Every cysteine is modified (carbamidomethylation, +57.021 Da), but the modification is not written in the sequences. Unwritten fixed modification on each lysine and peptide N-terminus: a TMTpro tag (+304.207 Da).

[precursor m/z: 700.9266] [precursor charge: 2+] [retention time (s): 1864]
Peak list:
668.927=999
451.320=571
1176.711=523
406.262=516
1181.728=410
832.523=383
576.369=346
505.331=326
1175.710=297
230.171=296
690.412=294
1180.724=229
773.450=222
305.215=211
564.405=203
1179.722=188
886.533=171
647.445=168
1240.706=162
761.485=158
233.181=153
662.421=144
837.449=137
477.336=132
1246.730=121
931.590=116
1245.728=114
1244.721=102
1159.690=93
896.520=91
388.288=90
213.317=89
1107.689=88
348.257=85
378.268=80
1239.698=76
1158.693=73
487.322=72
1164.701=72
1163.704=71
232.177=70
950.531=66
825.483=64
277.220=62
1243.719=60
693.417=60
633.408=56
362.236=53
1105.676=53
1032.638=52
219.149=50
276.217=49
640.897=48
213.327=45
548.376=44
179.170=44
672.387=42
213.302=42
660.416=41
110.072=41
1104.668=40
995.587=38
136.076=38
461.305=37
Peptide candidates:
1. TVANM(ox)IK, 0.99
Elemental formula: C49[13C]14H111N11[15N]4O17S | Calculated mass: 1399.8354 Da | Precursor error: +2.3 ppm | Intensity explained: 56% | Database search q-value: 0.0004 | Protein: S-phase kinase-associated protein 1 (SKP1, P63208) | Location: 122-128 | Species: Homo sapiens | Order not shown by the fragments: none
Peak labels: 305.215 tag ion | 378.268 a1 | 406.262 b1 | 451.320 y1 | 477.336 a2 | 487.322 b2-H2O | 505.331 b2 | 548.376 a3 | 564.405 y2 | 576.369 b3 | 647.445 y3-CH4SO | 662.421 a4 | 668.927 precursor-CH4SO^2 | 690.412 b4 | 761.485 y4-CH4SO | 773.450 b5-CH4SO | 825.483 y4 | 832.523 y5-CH4SO | 837.449 b5 | 886.533 b6-CH4SO | 896.520 y5 | 931.590 y6-CH4SO | 950.531 b6 | 995.587 y6

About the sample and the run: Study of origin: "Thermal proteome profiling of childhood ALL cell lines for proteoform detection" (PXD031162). Sample source (organism): Homo sapiens. The sample: material: cells; health: childhood B cell precursor acute lymphoblastic leukemia; extract: soluble protein after heat treatment; fraction: 56. Protease for the digest: trypsin. Fragmentation was carried out by HCD, with Q Exactive HF as the instrument.